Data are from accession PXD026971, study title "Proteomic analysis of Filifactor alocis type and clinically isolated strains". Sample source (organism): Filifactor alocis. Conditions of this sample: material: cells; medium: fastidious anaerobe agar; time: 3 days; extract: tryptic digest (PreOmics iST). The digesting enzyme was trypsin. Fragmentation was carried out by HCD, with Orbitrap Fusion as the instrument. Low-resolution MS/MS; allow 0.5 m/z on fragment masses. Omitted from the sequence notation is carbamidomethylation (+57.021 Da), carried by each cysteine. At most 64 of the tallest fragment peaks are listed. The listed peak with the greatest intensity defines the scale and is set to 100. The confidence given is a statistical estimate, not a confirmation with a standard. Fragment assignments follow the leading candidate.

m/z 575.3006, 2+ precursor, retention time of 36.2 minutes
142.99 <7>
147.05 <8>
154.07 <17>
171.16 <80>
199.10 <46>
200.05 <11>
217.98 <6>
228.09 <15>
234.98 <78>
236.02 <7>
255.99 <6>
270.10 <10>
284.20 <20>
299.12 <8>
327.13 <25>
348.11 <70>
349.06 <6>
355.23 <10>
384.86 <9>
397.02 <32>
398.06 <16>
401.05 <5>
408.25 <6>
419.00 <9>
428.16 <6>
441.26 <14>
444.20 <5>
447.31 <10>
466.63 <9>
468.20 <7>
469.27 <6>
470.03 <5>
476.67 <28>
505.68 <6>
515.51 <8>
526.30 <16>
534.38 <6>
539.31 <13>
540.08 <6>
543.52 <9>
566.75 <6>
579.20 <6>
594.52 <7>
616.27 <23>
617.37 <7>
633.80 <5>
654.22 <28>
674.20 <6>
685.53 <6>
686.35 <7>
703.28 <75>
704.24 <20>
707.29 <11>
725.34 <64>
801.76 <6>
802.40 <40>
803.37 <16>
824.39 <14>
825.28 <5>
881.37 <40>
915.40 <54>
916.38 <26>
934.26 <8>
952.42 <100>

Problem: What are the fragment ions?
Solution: 147.05: y1, 217.98: b2-NH3, 234.98: b2, 348.11: b3, 616.27: y6, 617.37: y6 13C, 686.35: y7-NH3, 703.28: y7, 704.24: y7 13C, 802.40: y8, 803.37: y8 13C, 915.40: y9, 916.38: y9 13C

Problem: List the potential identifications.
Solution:
1. SM(+15.99)LVSGANNLK [secure, 99%]

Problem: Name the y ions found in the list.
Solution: y1, y6, y7, y8 and y9.

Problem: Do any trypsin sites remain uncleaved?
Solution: Missed cleavages: none.